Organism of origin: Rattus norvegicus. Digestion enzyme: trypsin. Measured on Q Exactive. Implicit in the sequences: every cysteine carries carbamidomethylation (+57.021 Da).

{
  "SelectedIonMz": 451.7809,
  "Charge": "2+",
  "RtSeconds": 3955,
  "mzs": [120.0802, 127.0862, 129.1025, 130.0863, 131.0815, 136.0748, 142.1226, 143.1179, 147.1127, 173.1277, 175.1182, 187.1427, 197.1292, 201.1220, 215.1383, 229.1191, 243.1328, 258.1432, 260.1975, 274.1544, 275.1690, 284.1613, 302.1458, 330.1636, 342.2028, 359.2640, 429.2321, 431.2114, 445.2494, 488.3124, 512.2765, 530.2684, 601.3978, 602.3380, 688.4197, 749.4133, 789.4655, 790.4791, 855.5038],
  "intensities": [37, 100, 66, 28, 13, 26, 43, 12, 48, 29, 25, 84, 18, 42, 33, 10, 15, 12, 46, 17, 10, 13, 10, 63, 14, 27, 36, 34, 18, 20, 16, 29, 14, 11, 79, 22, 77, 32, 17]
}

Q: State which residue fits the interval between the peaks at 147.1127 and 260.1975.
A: The separation is 113.0848, consistent with leucine or isoleucine (L/I) at residue mass 113.0841.

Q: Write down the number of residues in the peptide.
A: A total of 8 residues.

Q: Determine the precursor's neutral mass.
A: 901.547 Da = 2 × (m/z − 1.00728).

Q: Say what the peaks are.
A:
m/z 129.10: y1-H2O
m/z 130.09: y1-NH3
m/z 147.11: y1
m/z 187.14: a2
m/z 197.13: b2-H2O
m/z 215.14: b2
m/z 260.20: y2
m/z 284.16: b3-H2O
m/z 330.16: internal SLE
m/z 342.20: internal LEV
m/z 359.26: y3
m/z 429.23: internal SLEV
m/z 431.21: internal TSLE
m/z 488.31: y4
m/z 601.40: y5
m/z 688.42: y6
m/z 789.47: y7

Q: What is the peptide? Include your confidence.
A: ITSLEVIK [high, 99%]

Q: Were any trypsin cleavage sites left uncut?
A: Missed sites: 0.